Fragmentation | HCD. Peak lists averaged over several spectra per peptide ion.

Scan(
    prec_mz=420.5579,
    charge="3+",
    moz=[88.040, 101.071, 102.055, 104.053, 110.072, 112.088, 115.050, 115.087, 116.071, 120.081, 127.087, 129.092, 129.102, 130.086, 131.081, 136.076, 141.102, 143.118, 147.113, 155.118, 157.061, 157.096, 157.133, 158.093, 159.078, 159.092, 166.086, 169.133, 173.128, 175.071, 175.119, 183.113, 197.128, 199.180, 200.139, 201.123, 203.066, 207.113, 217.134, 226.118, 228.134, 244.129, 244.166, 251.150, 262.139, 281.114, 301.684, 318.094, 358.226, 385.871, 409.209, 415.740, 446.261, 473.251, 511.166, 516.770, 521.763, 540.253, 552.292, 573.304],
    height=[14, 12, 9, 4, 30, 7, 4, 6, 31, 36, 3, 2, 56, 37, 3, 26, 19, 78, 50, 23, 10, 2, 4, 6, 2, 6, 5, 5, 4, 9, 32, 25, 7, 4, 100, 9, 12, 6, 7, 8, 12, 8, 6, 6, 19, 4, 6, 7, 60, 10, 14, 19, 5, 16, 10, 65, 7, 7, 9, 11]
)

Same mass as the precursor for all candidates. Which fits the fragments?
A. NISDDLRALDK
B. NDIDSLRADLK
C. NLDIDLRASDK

A; NISDDLRALDK. The counts of b and y ions that match are 9 for A, 5 for B and 5 for C.

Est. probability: 0.99
Ion assignments: 88.04 is imm. D, 112.09 is imm. R-NH3, 129.10 is y(1)-H2O+, 130.09 is y(1)-NH3+, 147.11 is y(1)+, 173.13 is int. IS-CO, 175.07 is int. SD-CO, 183.11 is int. IS-H2O, 200.14 is a(2)+, 201.12 is int. IS, 203.07 is int. SD, 228.13 is b(2)+, 244.13 is y(2)-H2O+, 262.14 is y(2)+, 301.68 is y(5)++, 318.09 is int. SDD, 358.23 is y(6)++, 415.74 is y(7)++, 446.26 is y(4)+, 473.25 is y(8)++, 516.77 is y(9)++